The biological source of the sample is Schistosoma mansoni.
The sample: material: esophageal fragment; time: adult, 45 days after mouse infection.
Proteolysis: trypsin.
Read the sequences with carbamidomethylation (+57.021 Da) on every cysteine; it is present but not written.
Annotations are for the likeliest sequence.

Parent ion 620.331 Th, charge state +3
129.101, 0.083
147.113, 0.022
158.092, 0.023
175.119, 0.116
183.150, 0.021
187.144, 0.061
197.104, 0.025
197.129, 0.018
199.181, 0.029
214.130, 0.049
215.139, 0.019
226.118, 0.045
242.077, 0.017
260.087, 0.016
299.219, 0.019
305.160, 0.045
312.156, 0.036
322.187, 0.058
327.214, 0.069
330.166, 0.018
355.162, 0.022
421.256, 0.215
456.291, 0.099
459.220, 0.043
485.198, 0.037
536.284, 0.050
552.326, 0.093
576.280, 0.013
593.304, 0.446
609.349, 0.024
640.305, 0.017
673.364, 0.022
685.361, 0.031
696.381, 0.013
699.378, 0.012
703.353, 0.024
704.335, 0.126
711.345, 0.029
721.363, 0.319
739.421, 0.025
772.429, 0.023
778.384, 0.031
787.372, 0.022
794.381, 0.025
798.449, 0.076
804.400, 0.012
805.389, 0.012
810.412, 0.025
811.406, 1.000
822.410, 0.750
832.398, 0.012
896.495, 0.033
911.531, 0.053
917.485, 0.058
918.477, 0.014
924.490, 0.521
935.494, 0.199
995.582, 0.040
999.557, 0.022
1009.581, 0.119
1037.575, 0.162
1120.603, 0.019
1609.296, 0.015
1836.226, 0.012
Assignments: y1 175.119 | y2 322.187 | y3 421.256 | y4 536.284 | y5 593.304 | y6 721.363 | y7 822.410 | y8 935.494 | b2 214.130 | b3 327.214 | b5 552.326 | b6 609.349 | b7 696.381 | b8 811.406 | b9 924.490 | b10 1037.575 | y1-NH3 158.092 | y2-NH3 305.160 | y5-NH3 576.280 | y6-H2O 703.353 | y6-NH3 704.335 | y7-H2O 804.400 | y7-NH3 805.389 | y8-H2O 917.485 | y8-NH3 918.477 | b2-NH3 197.104 | b8-NH3 794.381 | b11-H2O 1120.603 | a3 299.219 | a9 896.495 | a10 1009.581 | int(LT-CO) 187.144 | int(LT-H2O) 197.129 | int(LT) 215.139 | int(PQ) 226.118 | int(GSD-H2O) 242.077 | int(GSD) 260.087 | int(PQGSD) 485.198
Top candidate: GRIPQGSDLLTQGDVFR
Confidence: 99%
Cleavages seen: 14 of 16
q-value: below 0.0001
Protein: Glycogen [starch] synthase (A0A3Q0KCW2)
Protein positions: 424-440
Neutral mass: 1857.971 Da
Order not fixed by the main ion series: G1-R2, P4-Q5
Apparently also in the isolation window: DTIIINDPALR [z=2] - b3 330.166 | y4 456.291 | y6 685.361 | y7 798.449 | y8 911.531